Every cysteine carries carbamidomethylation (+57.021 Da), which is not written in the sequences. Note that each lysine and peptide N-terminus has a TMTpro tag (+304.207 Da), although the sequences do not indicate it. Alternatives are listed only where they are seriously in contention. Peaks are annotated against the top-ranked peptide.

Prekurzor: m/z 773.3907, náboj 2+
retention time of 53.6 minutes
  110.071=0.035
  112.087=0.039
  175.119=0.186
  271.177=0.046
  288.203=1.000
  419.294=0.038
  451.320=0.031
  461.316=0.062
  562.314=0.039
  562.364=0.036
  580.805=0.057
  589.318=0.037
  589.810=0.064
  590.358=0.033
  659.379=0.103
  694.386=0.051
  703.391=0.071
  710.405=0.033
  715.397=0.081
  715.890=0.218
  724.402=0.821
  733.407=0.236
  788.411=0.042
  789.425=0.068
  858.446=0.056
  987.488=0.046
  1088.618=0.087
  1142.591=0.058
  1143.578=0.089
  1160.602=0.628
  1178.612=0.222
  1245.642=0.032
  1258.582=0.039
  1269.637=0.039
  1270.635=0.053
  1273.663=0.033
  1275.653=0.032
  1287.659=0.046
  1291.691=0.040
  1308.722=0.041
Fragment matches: y1 +R 175.119; y2 +I 288.203; y6 789.425; b1 +R 461.316; b2 +E 590.358; b7 1258.582; y2-NH3 271.177; y7-H3PO4 858.446; y8-H3PO4 987.488; b3-H3PO4 659.379; b7-H3PO4 1160.602; b7-H3PO4^2 580.805; a2 562.364; p-H3PO4^2 724.402; imm. R-NH3 112.087
Possible identities: {"RES(ph)WISDIR": "confident"}
Mods: phosphorylation on S3
Formula: C58[13C]7H106N17[15N]2O22P
Theoretical neutral mass: 1544.7673 Da
Error: -0.3 ppm
Intensity explained: 65%
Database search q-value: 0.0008
From protein: Coronin-7 (CORO7, P57737)
Neutral mass: 1544.767 Da

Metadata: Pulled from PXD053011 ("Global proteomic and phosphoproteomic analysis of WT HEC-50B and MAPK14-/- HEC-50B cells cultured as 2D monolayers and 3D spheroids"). The biological material was derived from Homo sapiens. Peptides were produced with trypsin as the protease. Setup: Orbitrap Exploris 480, HCD.